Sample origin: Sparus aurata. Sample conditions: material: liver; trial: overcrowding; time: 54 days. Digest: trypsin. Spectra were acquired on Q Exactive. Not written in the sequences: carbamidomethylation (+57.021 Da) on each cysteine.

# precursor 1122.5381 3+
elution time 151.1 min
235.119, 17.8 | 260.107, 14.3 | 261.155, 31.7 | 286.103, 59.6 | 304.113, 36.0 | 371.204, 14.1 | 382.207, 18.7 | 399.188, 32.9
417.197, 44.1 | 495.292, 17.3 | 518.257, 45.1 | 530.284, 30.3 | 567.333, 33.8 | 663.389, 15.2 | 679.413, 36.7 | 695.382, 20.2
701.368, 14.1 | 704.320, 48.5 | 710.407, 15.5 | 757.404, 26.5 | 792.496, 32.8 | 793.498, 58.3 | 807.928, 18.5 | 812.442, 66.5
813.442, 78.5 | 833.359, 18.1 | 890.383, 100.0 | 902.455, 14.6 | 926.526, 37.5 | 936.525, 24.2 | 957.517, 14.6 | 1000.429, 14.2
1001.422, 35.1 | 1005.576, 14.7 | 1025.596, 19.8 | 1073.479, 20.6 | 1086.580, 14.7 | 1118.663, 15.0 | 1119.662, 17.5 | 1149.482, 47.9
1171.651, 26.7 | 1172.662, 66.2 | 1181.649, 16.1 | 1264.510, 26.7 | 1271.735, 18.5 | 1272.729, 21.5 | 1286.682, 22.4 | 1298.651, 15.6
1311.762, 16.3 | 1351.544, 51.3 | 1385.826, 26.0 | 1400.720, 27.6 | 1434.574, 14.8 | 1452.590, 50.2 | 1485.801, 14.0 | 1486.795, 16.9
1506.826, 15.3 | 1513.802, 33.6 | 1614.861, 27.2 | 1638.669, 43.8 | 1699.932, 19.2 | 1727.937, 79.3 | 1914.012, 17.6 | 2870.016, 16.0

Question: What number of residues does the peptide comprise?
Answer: Number of residues: 29.

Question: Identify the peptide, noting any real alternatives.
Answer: DSTLIMQLLRDNLTLWTSDMQGEGEEQNK (confidence 0.99)

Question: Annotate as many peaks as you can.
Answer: 890.383 y8, 1727.937 b15, 286.103 b3-H2O, 1351.544 y12, 1452.590 y13, 704.320 y6, 1149.482 y10, 518.257 y4, 417.197 b4, 1638.669 y14, 304.113 b3, 1001.422 y9-NH3, 1513.802 b13, 399.188 b4-H2O, 261.155 y2, 530.284 b5, 1400.720 b12, 1614.861 b14, 1264.510 y11, 1171.651 b10, 757.404 b13++, 1286.682 b11, 1699.932 a15, 807.928 b14++, 833.359 y7, 1914.012 b16, 1486.795 a13 M+1, 1434.574 y13-H2O, 957.517 b16++, 260.107 internal MQ, 1000.429 y9-H2O, 371.204 y3-H2O, 1485.801 a13